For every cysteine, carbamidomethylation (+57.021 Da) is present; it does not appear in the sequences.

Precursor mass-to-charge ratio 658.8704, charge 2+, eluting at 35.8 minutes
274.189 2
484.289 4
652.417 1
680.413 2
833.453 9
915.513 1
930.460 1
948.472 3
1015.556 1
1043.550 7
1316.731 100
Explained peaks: 274.189 is y2; 484.289 is b4; 652.417 is a6; 680.413 is b6; 833.453 is y7; 930.460 is y8-H2O; 948.472 is y8; 1015.556 is a9; 1043.550 is b9; 1316.731 is precursor
Possible sequences: {"VLRDPVYAEVR": 0.90}
Order taken from the database: V1-R3, P5-V6, Y7-E9, V10-R11

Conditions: Protein digestion was performed with trypsin. The data come from timsTOF Pro.